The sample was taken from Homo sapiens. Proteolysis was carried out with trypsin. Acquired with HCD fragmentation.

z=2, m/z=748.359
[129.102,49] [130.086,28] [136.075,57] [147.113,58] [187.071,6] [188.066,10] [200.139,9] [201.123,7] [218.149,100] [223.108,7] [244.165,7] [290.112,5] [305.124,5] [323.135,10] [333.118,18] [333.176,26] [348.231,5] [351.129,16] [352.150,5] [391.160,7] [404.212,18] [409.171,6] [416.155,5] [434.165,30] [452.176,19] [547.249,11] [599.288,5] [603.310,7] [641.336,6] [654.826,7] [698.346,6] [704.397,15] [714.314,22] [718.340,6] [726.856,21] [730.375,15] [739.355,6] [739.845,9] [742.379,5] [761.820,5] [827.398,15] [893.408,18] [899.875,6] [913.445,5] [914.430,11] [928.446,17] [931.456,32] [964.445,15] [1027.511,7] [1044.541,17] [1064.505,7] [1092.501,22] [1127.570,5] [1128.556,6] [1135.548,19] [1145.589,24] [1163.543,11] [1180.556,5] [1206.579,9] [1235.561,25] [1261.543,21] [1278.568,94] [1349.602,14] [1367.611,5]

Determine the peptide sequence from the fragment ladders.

The precursor ion (m/z 748.359, charge 2+) has a neutral mass of 1494.703 Da.

From a start of water plus a proton (19.018), the y ions read from the C-terminal end:
y1 147.113: +128.095 = K
y2 218.149: +71.036 = A
y3 333.176: +115.027 = D
y4 404.212: +71.036 = A
y6 603.310: +199.098 = a gap that may be A + Q (this step gives no order)
y7 718.340: +115.030 = D
y9 931.456: +213.116 = a gap that may be G + R, or N + V (this step gives no order)
y10 1044.541: +113.085 = L/I
y11 1145.589: +101.048 = T
Delta mass, final y ion to intact peptide (MH+): 350.12 = a gap of unknown composition

Beginning at a proton (1.007), read the b ions from the N-terminus:
b(n) 188.066: +187.059 = a gap of unknown composition
b(n) 351.129: +163.063 = Y
b(n) 452.176: +101.047 = T
b(n) 893.408: +441.232 = a gap of unknown composition
b(n) 964.445: +71.037 = A
b(n) 1092.501: +128.056 = Q
b(n) 1163.543: +71.042 = A
b(n) 1278.568: +115.025 = D
b(n) 1349.602: +71.034 = A
Going from the last b ion to the whole peptide (MH+ minus water): 128.10 = K

What the steps support is [187.059 Da]YTL[213.116 Da]DAQADAK; they leave the rest open. Leu and Ile weigh the same, so both are written L.

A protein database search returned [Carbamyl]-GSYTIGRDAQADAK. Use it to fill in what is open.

187.059 = [Carbamyl]-GS (calculated 187.059)
213.116 = GR (calculated 213.123)
Whole peptide: calculated 1494.706 Da, measured 1494.703.

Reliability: 99%
Peak identities: y1 = 147.113, y2 = 218.149, y3 = 333.176, y4 = 404.212, y6 = 603.310, y7 = 718.340, y9 = 931.456, y10 = 1044.541, y11 = 1145.589, y12++ = 654.826, y13++ = 698.346, b2 = 188.066, b3 = 351.129, b4 = 452.176, b8 = 893.408, b9 = 964.445, b10 = 1092.501, b11 = 1163.543, b12 = 1278.568, b13 = 1349.602, y1-H2O = 129.102, y1-NH3 = 130.086, y2-H2O = 200.139, y2-NH3 = 201.123, y9-H2O = 913.445, y9-NH3 = 914.430, y10-NH3 = 1027.511, y11-H2O = 1127.570, y11-NH3 = 1128.556, b3-H2O = 333.118, b4-H2O = 434.165, b5-H2O = 547.249, b12-NH3 = 1261.543, a3 = 323.135, a10 = 1064.505, a11 = 1135.548, parent-H2O++ = 739.355, parent-NH3++ = 739.845, internal DA = 187.071, internal SYT = 352.150, immonium Y = 136.075